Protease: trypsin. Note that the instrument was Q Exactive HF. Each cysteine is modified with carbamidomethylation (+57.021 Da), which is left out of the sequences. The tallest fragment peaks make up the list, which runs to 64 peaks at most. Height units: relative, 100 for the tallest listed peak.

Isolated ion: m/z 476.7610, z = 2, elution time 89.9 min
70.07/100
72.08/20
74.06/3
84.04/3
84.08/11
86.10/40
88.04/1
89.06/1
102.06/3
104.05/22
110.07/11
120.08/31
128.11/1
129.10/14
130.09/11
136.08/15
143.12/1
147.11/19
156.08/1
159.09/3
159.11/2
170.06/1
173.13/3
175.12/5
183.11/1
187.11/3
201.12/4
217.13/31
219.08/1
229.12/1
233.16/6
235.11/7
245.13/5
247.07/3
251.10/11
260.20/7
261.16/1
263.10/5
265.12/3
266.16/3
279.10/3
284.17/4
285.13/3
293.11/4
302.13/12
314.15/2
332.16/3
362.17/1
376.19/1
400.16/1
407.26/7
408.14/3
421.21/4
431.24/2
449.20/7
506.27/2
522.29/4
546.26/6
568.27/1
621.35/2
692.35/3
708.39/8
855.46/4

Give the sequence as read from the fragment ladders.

The precursor has m/z 476.7610 and charge 2+, which gives a neutral mass of 951.507 Da.

For the y series, read from the C-terminus and start from water plus a proton (19.018):
y1 147.11: +128.09 = K
y2 260.20: +113.09 = L/I
y3 407.26: +147.06 = F
y4 522.29: +115.03 = D
y5 621.35: +99.06 = V
y6 708.39: +87.04 = S
y7 855.46: +147.07 = F
Last y ion to whole peptide (MH+): 97.05 = P

From the N-terminus, the b series, with one proton (1.007) as its origin:
b2 245.13: +244.12 = a gap, perhaps F + P, or L/I + M
b3 332.16: +87.03 = S
b5 546.26: +214.10 = a gap, perhaps D + V
The gap from the last b ion to the whole peptide (MH+, less water) is 388.24, which corresponds to a stretch of undetermined residues

It matches PFSVDFLK, which is 951.507 Da by calculation. Telling L from I takes more than these masses.

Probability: 99%
Explained peaks: Imm-P 70.07, Imm-L/I 86.10, Imm-F 120.08, a2 217.13, Imm-V 72.08, y1 147.11, y1-H2O 129.10, int SVD 302.13, Imm-K-NH3 84.08, y1-NH3 130.09, y6 708.39, y2 260.20, y3 407.26, int FSVD 449.20, int FS 235.11, int FL-CO 233.16, b5 546.26, b2 245.13, int DF 263.10, y4 522.29, y7 855.46, b3 332.16, int SV 187.11, y5 621.35, b3-H2O 314.15, int SV-CO 159.11, int FL 261.16, int VDF 362.17, int DFL 376.19, Imm-D 88.04